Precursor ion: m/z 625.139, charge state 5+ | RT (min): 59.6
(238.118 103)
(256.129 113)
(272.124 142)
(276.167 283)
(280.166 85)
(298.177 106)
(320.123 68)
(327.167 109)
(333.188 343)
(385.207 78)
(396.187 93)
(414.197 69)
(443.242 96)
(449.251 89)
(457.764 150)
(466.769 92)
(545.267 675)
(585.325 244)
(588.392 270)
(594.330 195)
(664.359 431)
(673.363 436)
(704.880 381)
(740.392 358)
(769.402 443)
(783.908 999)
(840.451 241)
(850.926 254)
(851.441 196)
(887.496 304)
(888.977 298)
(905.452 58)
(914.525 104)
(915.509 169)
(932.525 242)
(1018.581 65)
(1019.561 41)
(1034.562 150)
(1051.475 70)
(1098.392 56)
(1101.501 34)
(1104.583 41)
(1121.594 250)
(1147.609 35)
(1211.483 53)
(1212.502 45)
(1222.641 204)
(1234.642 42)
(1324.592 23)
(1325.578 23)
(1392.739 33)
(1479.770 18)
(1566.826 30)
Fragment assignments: 276.167 = y2, 333.188 = y3, 545.267 = y5, 673.363 = y6, 887.496 = y8, 1034.562 = y9, 1121.594 = y10, 1222.641 = y11, 1392.739 = y13, 1479.770 = y14, 740.392 = y14++, 783.908 = y15++, 840.451 = y16++, 888.977 = y17++, 932.525 = b9, 466.769 = b9++, 594.330 = b12++, 914.525 = b9-H2O, 915.509 = b9-NH3, 457.764 = b9-H2O++, 585.325 = b12-H2O++, 664.359 = b14-H2O++, 238.118 = int(PSA-H2O), 256.129 = int(PSA), 280.166 = int(SPL-H2O), 298.177 = int(SPL), 327.167 = int(PSAA), 385.207 = int(SPLS), 414.197 = int(PSAAS)
ID: QAKLPHASVPSAASPLSSGLTSFTLKPDGTR (prob. 99%)
Molecular formula: C137H225N39O44
Monoisotopic mass: 3120.6568 Da
Cleavages seen: 15 of 30
From protein: Sal-like protein 4 (Sall4, Q8BX22)
Protein's organism: Mus musculus
Observed mass: 3120.659 Da
Order taken from the database: Q1-V9, P10-A12, A13-S14, G19-L20, T24-L25, P27-D28, T30-R31

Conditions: This one is from Mus musculus. Experimental condition: material: nuclear extract; extract: GFP-trap immunoprecipitate. Proteins were proteolysed with trypsin. The spectra come from Q Exactive HF-X, and fragmentation was by HCD.